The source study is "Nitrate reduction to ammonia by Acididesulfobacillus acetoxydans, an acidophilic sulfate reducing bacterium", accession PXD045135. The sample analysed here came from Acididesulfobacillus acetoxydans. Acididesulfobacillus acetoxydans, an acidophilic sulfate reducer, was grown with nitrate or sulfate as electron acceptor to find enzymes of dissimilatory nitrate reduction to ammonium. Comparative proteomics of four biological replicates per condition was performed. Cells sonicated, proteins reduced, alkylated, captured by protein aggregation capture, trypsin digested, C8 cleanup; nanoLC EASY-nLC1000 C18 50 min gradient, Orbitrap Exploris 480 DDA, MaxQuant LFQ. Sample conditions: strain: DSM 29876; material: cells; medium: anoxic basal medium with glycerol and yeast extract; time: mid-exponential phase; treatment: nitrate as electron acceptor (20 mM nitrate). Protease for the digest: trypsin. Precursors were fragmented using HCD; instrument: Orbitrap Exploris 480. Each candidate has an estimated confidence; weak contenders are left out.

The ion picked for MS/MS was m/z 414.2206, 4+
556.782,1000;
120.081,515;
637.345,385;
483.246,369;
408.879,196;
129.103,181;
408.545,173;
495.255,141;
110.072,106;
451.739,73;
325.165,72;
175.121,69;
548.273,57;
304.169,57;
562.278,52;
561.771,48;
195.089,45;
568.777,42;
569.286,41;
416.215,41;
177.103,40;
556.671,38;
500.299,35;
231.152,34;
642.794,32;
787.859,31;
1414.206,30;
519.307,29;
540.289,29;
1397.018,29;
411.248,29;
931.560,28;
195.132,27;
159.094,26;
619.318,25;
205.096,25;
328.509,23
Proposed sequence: VGFLTFSAGHPEVHR
Confidence: 99%
Mods: none
Elemental formula: C76H112N22O20
Calculated mass: 1652.8423 Da
Precursor mass error: +6.6 ppm
Share of listed intensity explained: 42%
Backbone bonds with an ion: 10 of 14
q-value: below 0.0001
Protein match: Aminotransferase class I and II (DEACI_2848, A0A8S0Y3K8)
Residues: 321-335
Neutral mass: 1652.853 Da
Order taken from the database: V1-F3, G9-H10, V13-H14
Peaks accounted for:
556.782,1000 (none);
120.081,515 (imm F);
637.345,385 (y5);
483.246,369 (none);
408.879,196 (none);
129.103,181 (a2);
408.545,173 (none);
495.255,141 (y9^2+);
110.072,106 (imm H);
451.739,73 (y8^2+);
325.165,72 (none);
175.121,69 (y1);
548.273,57 (none);
304.169,57 (b3);
562.278,52 (none);
561.771,48 (none);
195.089,45 (int(GH));
568.777,42 (y10^2+);
569.286,41 (none);
416.215,41 (y7^2+);
177.103,40 (none);
556.671,38 (none);
500.299,35 (b5-18);
231.152,34 (none);
642.794,32 (none);
787.859,31 (none);
1414.206,30 (none);
519.307,29 (none);
540.289,29 (y4);
1397.018,29 (none);
411.248,29 (y3);
931.560,28 (none);
195.132,27 (none);
159.094,26 (none);
619.318,25 (y11^2+);
205.096,25 (none);
328.509,23 (none)